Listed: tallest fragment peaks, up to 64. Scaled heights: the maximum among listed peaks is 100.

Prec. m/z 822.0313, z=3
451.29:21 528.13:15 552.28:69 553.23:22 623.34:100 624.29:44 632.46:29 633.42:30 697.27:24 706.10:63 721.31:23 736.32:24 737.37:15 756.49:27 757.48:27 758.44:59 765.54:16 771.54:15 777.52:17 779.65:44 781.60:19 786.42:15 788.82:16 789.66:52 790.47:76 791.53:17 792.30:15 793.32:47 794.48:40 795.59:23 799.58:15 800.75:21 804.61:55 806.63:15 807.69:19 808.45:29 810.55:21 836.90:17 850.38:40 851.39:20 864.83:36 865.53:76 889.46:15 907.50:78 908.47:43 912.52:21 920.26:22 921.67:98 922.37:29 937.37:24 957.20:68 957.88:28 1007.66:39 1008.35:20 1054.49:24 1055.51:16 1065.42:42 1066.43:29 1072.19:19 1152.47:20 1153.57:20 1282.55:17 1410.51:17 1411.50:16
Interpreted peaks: 451.29: y3, 552.28: y4, 623.34: y5, 736.32: y6, 793.32: y7, 850.38: y8, 907.50: y9, 1054.49: y10, 528.13: y10 2+, 721.31: b4, 808.45: b5, 1065.42: b7, 1152.47: b8, 1410.51: b10, 706.10: b10 2+, 779.65: b11 2+, 864.83: b14 2+, 921.67: b15 2+, 957.20: b16 2+, 1007.66: b17 2+, 889.46: y9-H2O, 912.52: b15-H2O 2+, 1072.19: b18-H2O 2+, 937.37: b6 or y17 2+, 553.23: y4 M+1, 624.29: y5 M+1, 737.37: y6 M+1, 851.39: y8 M+1, 908.47: y9 M+1, 1055.51: y10 M+1, 1066.43: b7 M+1, 1411.50: b10 M+1
ID: [+229.1629]-GW[+31.9898]SESEQSEEFGGGIATM[+15.9949]ER
Reliability: high
Not ruled out: n/a
Modified residues: a TMT 6/10/11-plex tag on the N-terminus, dioxidation on W2 and oxidation on M18 | Chemical formula: C99[13C]4H155N26[15N]O41S | Share of listed intensity explained: 57% | Backbone bonds with an ion: 12 of 19 | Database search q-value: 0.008 | From protein: LIM domain and actin-binding protein 1 (Lima1, Q9ERG0) | Position in protein: 613-632 | Taxon: Mus musculus | Observed mass: 2463.072 Da | Order not shown by the fragments: G1-E4, E6-Q7, M18-R20

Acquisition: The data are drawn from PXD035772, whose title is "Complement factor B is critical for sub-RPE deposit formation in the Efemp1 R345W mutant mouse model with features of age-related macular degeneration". Organism(s): Mus musculus. The digestion used trypsin. Precursors were fragmented using CID; instrument: Orbitrap Fusion Lumos. Fragment m/z values are accurate only to about 0.5.